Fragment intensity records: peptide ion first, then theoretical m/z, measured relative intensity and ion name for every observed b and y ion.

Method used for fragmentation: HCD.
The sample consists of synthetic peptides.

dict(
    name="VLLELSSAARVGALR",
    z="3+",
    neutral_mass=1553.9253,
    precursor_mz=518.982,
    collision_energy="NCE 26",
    moz=[213.160,326.244,450.772,455.286,494.288,550.830,615.352,671.894,728.436],
    h=[160,20,20,20,140,240,390,1000,130],
    annotation=["b2","b3","y9 2+","b4","y10 2+","y11 2+","y12 2+","y13 2+","y14 2+"]
)

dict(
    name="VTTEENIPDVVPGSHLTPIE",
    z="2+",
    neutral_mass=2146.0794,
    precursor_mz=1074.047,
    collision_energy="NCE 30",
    moz=[201.123,261.145,358.197,431.214,459.245,560.256,674.299,709.388,787.383,788.386,796.420,853.441,950.494,1049.563,1098.531,1148.631,1263.658,1360.711,1473.795,1587.838],
    h=[40,30,170,70,50,70,300,60,460,200,20,30,820,140,30,60,30,1000,40,30],
    annotation=["b2","y2","y3","b4","y4","b5","b6","y6","b7","b15 2+","y7","y8","y9","y10","b10","y11","y12","y13","y14","y15"]
)

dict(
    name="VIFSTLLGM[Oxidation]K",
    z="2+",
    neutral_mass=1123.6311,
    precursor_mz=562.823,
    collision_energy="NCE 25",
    moz=[147.113,213.160,351.170,360.228,447.260,456.747,464.254,513.289,577.338,661.392,678.385,765.417,912.486,1025.570],
    h=[10,450,90,50,20,130,60,30,50,20,90,220,1000,40],
    annotation=["y1","b2","y3","b3","b4","y8 2+","y4","y9 2+","y5","b6","y6","y7","y8","y9"]
)

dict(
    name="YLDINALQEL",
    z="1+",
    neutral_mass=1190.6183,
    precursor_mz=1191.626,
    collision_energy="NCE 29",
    moz=[132.102,261.145,277.155,389.203,392.182,502.287,505.266,619.309,687.367,690.346,803.430,931.488,1060.531],
    h=[40,20,110,150,510,80,160,160,100,1000,330,160,170],
    annotation=["y1","y2","b2","y3","b3","y4","b4","b5","y6","b6","b7","b8","b9"]
)

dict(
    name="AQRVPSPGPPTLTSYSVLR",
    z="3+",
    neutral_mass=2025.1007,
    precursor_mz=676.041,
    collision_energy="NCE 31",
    moz=[175.119,200.103,276.666,288.203,320.182,356.204,368.709,387.271,397.219,413.227,445.746,455.272,474.303,494.272,544.796,552.325,568.819,601.338,617.346,637.367,639.357,645.856,651.862,694.383,695.378,724.399,736.410,786.425,793.432,825.446,890.484,914.010,938.531,1039.578,1088.585,1136.631,1201.669,1233.684,1290.705,1387.758],
    h=[110,20,20,40,40,80,40,20,180,10,200,160,90,60,70,20,70,40,810,130,430,10,20,130,10,230,20,20,1000,500,40,30,150,150,30,640,10,40,60,10],
    annotation=["y1","b2","b5 2+","y2","b6 2+","b3","b7 2+","y3","b8 2+","y7 2+","b9 2+","b4","y4","b10 2+","b11 2+","b5","y10 2+","b12 2+","y11 2+","y5","b6","y12 2+","b13 2+","y13 2+","b14 2+","y6","b7","y15 2+","b8","y7","b9","y17 2+","y8","y9","b11","y10","b12","y11","y12","y13"]
)

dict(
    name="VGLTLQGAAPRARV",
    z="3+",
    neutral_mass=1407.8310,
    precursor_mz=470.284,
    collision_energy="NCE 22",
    moz=[157.097,270.181,335.211,370.730,371.229,399.241,463.270,484.313,519.812,570.336,626.878,646.383,655.389],
    h=[150,140,50,10,80,220,510,30,590,1000,260,30,700],
    annotation=["b2","b3","y6 2+","y7 2+","b4","y8 2+","y9 2+","b5","y10 2+","y11 2+","y12 2+","b13 2+","y13 2+"]
)

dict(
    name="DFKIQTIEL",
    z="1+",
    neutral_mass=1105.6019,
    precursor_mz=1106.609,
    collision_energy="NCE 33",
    moz=[261.145,263.103,374.229,391.198,475.276,504.282,603.335,632.340,733.388,844.514,846.472,975.515,991.582],
    h=[70,100,40,400,20,1000,40,370,250,50,180,90,30],
    annotation=["y2","b2","y3","b3","y4","b4","y5","b5","b6","y7","b7","b8","y8"]
)

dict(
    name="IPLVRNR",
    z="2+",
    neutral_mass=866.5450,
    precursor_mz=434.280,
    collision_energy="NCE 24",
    moz=[175.119,211.144,289.162,324.228,329.211,377.738,445.263,544.331,579.398,657.415,693.441,754.468],
    h=[100,70,20,20,40,1000,20,30,20,70,50,70],
    annotation=["y1","b2","y2","b3","y5 2+","y6 2+","y3","y4","b5","y5","b6","y6"]
)

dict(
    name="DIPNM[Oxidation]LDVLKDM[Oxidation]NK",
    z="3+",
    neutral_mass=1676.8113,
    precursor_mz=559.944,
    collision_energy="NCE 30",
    moz=[147.113,229.118,261.156,382.702,408.191,432.236,489.750,523.218,546.292,587.249,619.810,651.313,676.831,725.357,764.397,863.466,978.492,1091.577],
    h=[82,137,68,27,68,123,27,151,41,151,110,164,247,1000,96,55,96,55],
    annotation=["y1","b2","y2","y6 2+","y3","y7 2+","y8 2+","y4","y9 2+","b5","y10 2+","y5","y11 2+","y12 2+","y6","y7","y8","y9"]
)